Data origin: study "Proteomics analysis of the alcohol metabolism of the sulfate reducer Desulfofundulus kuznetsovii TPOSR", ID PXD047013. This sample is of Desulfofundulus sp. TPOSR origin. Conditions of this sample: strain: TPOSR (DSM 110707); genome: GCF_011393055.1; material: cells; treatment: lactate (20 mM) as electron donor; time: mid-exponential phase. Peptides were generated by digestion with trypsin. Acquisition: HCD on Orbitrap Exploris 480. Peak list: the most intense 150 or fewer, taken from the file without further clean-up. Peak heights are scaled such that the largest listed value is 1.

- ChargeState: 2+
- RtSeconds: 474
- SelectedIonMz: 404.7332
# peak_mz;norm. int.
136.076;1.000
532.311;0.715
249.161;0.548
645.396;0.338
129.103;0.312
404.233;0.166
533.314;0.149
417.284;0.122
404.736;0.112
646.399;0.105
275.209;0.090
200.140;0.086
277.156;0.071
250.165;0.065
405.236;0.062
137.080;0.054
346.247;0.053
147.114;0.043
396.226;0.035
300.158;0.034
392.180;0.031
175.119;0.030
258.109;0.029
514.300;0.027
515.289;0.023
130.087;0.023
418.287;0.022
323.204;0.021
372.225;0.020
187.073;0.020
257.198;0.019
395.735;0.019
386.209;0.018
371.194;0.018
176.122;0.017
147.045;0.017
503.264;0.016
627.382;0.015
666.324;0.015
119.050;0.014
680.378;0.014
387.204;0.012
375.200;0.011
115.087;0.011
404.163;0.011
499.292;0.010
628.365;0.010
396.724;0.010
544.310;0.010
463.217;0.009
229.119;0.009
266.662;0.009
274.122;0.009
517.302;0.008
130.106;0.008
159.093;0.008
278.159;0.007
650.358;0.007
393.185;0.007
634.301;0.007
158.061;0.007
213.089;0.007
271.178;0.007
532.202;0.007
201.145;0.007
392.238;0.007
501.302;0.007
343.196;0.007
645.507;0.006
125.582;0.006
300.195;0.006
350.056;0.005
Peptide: YLDAAKK - 99%
Modified residues: none
Molecular formula: C37H61N9O11
Precursor mass error: +3.5 ppm
Share of listed intensity explained: 88%
Cleavages seen: 6 of 6
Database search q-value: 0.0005
Precursor neutral mass: 807.452 Da
Order not fixed by the main ion series: none
Fragment annotation: 129.103: y1-H2O; 130.087: y1-NH3; 130.106: y1-H2O M+1; 136.076: imm. Y; 137.080: imm. Y M+1; 147.114: y1; 187.073: DA internal; 200.140: AK internal; 201.145: AK internal M+1; 229.119: LD internal; 249.161: a2; 250.165: a2 M+1; 257.198: y2-H2O; 258.109: DAA internal; 266.662: y5++; 271.178: AAK internal; 275.209: y2; 277.156: b2; 278.159: b2 M+1; 300.158: LDA internal; 323.204: y6++; 346.247: y3; 371.194: LDAA internal; 392.180: b3; 393.185: b3 M+1; 404.736: precursor++; 405.236: precursor++ M+1; 417.284: y4; 418.287: y4 M+1; 463.217: b4; 514.300: y5-H2O; 515.289: y5-NH3; 532.311: y5; 533.314: y5 M+1; 627.382: y6-H2O; 628.365: y6-NH3; 645.396: y6; 646.399: y6 M+1